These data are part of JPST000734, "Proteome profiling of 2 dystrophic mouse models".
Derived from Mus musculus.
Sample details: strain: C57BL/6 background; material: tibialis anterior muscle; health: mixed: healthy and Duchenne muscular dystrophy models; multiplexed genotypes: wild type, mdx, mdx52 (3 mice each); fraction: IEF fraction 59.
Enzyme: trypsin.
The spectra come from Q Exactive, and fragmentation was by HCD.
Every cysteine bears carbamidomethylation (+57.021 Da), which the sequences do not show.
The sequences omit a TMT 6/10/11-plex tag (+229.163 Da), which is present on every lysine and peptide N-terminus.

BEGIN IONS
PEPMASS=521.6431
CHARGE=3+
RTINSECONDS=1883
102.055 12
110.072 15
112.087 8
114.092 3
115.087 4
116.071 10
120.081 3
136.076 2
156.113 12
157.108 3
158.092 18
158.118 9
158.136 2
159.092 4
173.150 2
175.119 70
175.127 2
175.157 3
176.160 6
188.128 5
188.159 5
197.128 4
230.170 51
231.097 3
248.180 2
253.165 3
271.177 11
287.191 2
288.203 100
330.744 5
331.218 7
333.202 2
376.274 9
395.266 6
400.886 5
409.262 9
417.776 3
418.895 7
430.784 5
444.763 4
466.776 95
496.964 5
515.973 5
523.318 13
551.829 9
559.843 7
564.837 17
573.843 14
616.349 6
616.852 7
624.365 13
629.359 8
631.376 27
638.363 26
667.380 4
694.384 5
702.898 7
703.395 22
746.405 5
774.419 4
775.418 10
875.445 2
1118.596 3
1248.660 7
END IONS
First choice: TKEDLTEIR (prob. 99%)
Modifications: only the fixed ones; Monoisotopic mass: 1561.9081 Da; Mass error: -0.4 ppm; Matched intensity: 67%; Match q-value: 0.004; Source protein: Large ribosomal subunit protein uL10 (Rplp0, P14869); Residues: 91-99; Measured neutral mass: 1561.907 Da; Residues the ladder does not order: none
Fragment annotation:
| m/z | ion |
|---|---|
| 288.20 | y2 |
| 466.78 | b4^2+ |
| 175.12 | y1 |
| 230.17 | intact tag |
| 631.38 | y5 |
| 638.36 | b7^2+ |
| 158.09 | y1-NH3 |
| 564.84 | b6-H2O^2+ |
| 573.84 | b6^2+ |
| 523.32 | b5^2+ |
| 102.06 | immonium E |
| 271.18 | y2-NH3 |
| 409.26 | b3^2+ |
| 629.36 | b7-H2O^2+ |
| 112.09 | immonium R-NH3 |
| 616.85 | y8^2+ |
| 331.22 | b1 |
| 746.41 | y6 |
| 157.11 | y1-H2O |
| 231.10 | int. TE |
| 875.45 | y7 |